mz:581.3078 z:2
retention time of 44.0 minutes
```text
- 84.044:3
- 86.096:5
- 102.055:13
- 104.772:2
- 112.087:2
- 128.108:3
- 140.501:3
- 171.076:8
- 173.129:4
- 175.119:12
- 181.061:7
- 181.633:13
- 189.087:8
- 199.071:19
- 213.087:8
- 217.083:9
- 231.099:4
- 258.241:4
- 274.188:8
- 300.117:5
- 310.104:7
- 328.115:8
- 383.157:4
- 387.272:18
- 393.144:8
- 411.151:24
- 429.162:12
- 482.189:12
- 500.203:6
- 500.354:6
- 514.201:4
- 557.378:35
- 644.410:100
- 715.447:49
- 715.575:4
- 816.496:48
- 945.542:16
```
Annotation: 175.119 -> y1, 274.188 -> y2, 387.272 -> y3, 500.354 -> y4, 557.378 -> y5, 644.410 -> y6, 715.447 -> y7, 816.496 -> y8, 945.542 -> y9, 217.083 -> b2, 199.071 -> b2-H2O, 328.115 -> b3-H2O, 429.162 -> b4-H2O, 500.203 -> b5-H2O, 102.055 -> a1, 189.087 -> a2, 213.087 -> int(ET-H2O), 231.099 -> int(ET), 84.044 -> E-H2O immonium, 86.096 -> L/I immonium, 112.087 -> R-NH3 immonium
Candidates, best first:
1) ESETASGILVR [0.99]
PTMs: none | Elemental formula: C48H84N14O19 | Theoretical neutral mass: 1160.6037 Da | Mass error: -2.3 ppm | Matched intensity: 78% | Neutral mass: 1160.601 Da | Residues whose order the peaks leave open: E1-S2

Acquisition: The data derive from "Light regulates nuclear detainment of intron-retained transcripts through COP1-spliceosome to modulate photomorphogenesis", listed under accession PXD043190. Sample origin: Arabidopsis thaliana. Sample conditions: genotype: DCS1 overexpression (YFP tag); treatment: immunoprecipitation bait DCS1 (YFP tag). The protease here was trypsin. The measurements used Orbitrap Fusion as the mass spectrometer and HCD for fragmentation.